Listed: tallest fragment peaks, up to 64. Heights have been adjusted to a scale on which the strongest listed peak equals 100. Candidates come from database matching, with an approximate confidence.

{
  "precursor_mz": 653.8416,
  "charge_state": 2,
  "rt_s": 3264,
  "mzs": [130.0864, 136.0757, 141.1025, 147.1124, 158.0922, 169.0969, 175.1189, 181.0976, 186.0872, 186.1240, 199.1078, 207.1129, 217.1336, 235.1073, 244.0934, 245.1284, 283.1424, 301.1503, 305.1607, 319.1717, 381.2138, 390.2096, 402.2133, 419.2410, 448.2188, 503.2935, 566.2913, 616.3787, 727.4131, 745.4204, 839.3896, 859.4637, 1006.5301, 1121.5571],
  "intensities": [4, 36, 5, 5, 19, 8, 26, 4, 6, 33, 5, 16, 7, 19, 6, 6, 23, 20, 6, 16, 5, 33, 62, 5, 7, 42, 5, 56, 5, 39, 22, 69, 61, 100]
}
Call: GKDFNELLASGR
Confidence in the match: 99%
Mods: none; Monoisotopic mass: 1305.6677 Da; Precursor error: +0.7 ppm; Protein: 60S acidic ribosomal protein P2B (KK1_040485, A0A151R6V4); Species: Cajanus cajan; Precursor neutral mass: 1305.669 Da; Order taken from the database: G1-K2, S10-G11
Labelled peaks: [(175.1189, "y1"), (319.1717, "y3"), (390.2096, "y4"), (503.2935, "y5"), (616.3787, "y6"), (745.4204, "y7"), (859.4637, "y8"), (1006.5301, "y9"), (1121.5571, "y10"), (186.1240, "b2"), (301.1503, "b3"), (448.2188, "b4"), (158.0922, "y1-NH3"), (727.4131, "y7-H2O"), (169.0969, "b2-NH3"), (283.1424, "b3-H2O"), (244.0934, "int(NE)")]

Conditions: Sample organism: Cajanus cajan. The sample: material: leaf. Proteins were cut into peptides with trypsin. Instrument used: Q Exactive HF.